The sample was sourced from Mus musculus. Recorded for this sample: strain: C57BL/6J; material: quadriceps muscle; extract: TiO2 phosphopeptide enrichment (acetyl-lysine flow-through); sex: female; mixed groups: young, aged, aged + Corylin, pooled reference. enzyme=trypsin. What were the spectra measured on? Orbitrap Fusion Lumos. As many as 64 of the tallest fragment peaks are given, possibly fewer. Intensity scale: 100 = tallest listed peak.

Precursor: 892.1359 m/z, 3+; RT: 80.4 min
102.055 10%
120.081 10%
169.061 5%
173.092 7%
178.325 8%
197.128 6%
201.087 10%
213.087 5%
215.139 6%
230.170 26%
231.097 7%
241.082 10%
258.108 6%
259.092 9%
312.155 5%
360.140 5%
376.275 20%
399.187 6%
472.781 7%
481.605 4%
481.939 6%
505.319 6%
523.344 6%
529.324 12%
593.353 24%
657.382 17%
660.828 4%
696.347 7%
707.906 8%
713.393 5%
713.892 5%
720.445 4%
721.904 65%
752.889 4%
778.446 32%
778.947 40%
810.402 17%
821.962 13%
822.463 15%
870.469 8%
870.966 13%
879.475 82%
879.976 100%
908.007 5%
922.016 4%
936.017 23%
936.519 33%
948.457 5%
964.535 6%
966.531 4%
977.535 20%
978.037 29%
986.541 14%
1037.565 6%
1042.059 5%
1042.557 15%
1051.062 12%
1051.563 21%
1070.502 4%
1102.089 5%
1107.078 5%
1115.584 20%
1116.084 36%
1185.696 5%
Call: (+229.16)-ENK(+229.16)NLQQEISDLTEQIAEGG
P(correct): 99%
Other contenders: none found
Modified residues: a TMT 6/10/11-plex tag on the N-terminus and a TMT 6/10/11-plex tag on K3
Chemical formula: C107[13C]8H190N28[15N]2O42
Precursor error: -0.2 ppm
Explained intensity: 74%
Backbone bonds with an ion: 11 of 19
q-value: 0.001
Neutral mass: 2673.386 Da
Order taken from the database: E1-N4, Q15-G20
Fragment assignments:
102.06: imm. E
173.09: internal-AE-CO
197.13: internal-LT-H2O
201.09: internal-AE
213.09: internal-TE-H2O
215.14: internal-LT
230.17: whole tag
231.10: internal-TE
258.11: internal-QE
472.78: b4++
529.32: b5++
593.35: b6++
657.38: b7++
713.39: b8-NH3++
713.89: b8-NH3++ 13C
721.90: b8++
778.45: b9++
778.95: b9++ 13C
821.96: b10++
822.46: b10++ 13C
870.47: b11-H2O++
870.97: b11-NH3++
879.48: b11++
879.98: b11++ 13C
936.02: b12++
936.52: b12++ 13C
977.54: b13-H2O++
978.04: b13-NH3++
986.54: b13++
1042.06: b14-H2O++
1042.56: b14-NH3++
1051.06: b14++
1051.56: b14++ 13C
1185.70: b6